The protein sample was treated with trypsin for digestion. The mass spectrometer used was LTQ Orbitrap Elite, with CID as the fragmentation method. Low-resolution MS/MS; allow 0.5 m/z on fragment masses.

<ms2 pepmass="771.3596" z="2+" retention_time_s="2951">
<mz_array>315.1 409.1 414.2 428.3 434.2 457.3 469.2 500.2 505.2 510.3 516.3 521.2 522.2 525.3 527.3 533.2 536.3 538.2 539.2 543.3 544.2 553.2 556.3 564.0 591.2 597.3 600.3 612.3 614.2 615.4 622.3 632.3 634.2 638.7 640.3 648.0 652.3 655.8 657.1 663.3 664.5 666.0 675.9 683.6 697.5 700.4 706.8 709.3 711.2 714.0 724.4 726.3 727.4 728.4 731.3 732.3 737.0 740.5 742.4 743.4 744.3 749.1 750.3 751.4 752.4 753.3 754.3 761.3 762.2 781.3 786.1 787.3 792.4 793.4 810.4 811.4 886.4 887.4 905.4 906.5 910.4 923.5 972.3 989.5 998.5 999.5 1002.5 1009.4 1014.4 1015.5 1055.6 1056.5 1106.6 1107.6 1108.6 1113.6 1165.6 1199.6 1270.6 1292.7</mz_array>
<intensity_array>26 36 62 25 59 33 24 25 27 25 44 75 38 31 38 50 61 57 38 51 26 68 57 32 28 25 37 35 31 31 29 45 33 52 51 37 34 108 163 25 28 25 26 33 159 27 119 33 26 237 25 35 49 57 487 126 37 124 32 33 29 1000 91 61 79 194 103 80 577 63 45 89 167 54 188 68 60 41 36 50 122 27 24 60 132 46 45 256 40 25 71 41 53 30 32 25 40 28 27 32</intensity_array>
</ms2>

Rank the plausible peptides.
1. DFNGVVEEVNYEK: confident, 99%

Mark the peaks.
434.2 (b4), 533.2 (b5), 553.2 (y4), 614.2 (b6-H2O), 632.3 (b6), 652.3 (y5), 714.0 (y12^2), 761.3 (b7), 762.2 (prec-H2O^2), 781.3 (y6), 910.4 (y7), 972.3 (b9-NH3), 989.5 (b9), 1009.4 (y8), 1108.6 (y9), 1165.6 (y10)

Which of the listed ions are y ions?
y4, y5, y6, y7, y8, y9, y10 and y12.

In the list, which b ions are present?
b4, b5, b6, b7 and b9.